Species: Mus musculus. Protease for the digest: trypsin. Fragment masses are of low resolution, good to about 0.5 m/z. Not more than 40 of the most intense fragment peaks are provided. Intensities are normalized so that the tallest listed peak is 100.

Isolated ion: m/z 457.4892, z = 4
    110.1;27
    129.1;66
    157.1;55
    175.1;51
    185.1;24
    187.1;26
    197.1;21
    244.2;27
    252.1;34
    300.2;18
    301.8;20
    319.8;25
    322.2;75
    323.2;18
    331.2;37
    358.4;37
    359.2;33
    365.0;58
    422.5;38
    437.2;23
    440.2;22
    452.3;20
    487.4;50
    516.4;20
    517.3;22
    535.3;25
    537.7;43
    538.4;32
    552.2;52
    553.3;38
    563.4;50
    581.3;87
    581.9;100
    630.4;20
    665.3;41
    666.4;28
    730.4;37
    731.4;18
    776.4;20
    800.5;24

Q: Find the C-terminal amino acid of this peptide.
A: R, that is, arginine.

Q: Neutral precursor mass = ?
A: Computed: 1825.928 Da. Method: (m/z − 1.00728) × 4.

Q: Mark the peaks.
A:
immonium H 110.1
y1-H2O 157.1
y1 175.1
b3 252.1
y5^2 301.8
y3 331.2
y6^2 358.4
b5 452.3
y8^2 487.4
b6-H2O 535.3
y9^2 537.7
y10^2 581.3

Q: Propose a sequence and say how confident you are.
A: GGHLSTLSTEEIRDGVR
Chance of being right: 99%
Not ruled out: nothing close

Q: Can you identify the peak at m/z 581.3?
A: m/z 581.3 is labelled y10^2, which refers to the last 10 residues (STEEIRDGVR), charge 2+.